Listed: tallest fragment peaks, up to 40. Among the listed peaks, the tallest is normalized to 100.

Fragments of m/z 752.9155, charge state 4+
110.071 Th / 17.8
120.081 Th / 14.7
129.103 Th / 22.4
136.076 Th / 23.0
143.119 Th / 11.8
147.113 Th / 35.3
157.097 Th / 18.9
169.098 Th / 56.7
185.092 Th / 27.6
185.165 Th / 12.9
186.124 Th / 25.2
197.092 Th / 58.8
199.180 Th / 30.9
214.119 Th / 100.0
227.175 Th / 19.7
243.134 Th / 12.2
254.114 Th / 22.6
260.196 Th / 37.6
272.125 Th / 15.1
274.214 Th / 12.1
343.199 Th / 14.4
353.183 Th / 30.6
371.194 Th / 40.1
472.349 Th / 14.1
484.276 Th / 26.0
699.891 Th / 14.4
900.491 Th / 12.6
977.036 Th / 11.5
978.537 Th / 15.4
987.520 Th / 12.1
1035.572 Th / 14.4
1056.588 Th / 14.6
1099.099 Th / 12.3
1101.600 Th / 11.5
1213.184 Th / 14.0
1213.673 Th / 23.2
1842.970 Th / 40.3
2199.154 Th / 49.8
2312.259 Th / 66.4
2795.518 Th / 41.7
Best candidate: VNPSSVILSGVLLLEHLGWNEAADLVIK plus a sodium ion in place of a proton (+21.982 Da), site not determined
ID confidence: 0.40
Also possible: none
Precursor neutral mass: 3007.633 Da
Peak labels:
110.071 → imm(H)
129.103 → y(1)-H2O
147.113 → y(1)
157.097 → int GV
185.092 → int PS
186.124 → a(2)
197.092 → b(2)-NH3
199.180 → int IL-CO
214.119 → b(2)
227.175 → int IL
254.114 → int PSS-H2O
260.196 → y(2)
272.125 → int PSS
371.194 → int PSSV
472.349 → y(4)
484.276 → int PSSVI
978.537 → y(17)++
1035.572 → b(11)-H2O
1056.588 → y(19)++
1213.184 → y(22)++
1842.970 → y(16)
2199.154 → y(20)
2312.259 → y(21)
2795.518 → y(26)

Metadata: Sample: Bacillus subtilis subsp. subtilis str. 168. Recorded for this sample: strain: 168. Proteolytic enzyme: trypsin. Source instrument: Q Exactive.